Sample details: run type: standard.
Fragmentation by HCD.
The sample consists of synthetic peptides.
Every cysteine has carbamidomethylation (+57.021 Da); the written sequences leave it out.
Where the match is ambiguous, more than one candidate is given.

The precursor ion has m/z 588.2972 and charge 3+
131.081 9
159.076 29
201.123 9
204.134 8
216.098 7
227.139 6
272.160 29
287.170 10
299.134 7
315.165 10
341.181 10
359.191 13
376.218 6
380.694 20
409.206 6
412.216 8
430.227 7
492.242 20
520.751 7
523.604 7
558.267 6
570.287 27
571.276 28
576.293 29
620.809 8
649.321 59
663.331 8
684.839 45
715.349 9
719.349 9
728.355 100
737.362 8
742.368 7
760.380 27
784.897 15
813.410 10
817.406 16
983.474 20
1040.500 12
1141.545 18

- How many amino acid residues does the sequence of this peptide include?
  Residue count: 20.

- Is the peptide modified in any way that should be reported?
  No modifications to list.

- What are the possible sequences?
  TGLSAGVTGTTGPSAEATGK
Certainty: 0.99

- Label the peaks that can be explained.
  272.160 is b3+ | 576.293 is y6+ | 159.076 is b2+ | 760.380 is y8+ | 380.694 is y8++ | 817.406 is y9+ | 359.191 is b4+ | 287.170 is y3-H2O+ | 341.181 is b4-H2O+ | 315.165 is internal-SAGV | 131.081 is a2+ | 663.331 is y7+ | 737.362 is y17-H2O++ | 412.216 is b5-H2O+ | 204.134 is y2+ | 430.227 is b5+ | 742.368 is y8-H2O+ | 216.098 is internal-SAG | 376.218 is y4+ | 409.206 is y9++

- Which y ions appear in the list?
  y2, y4, y6, y7, y8 and y9.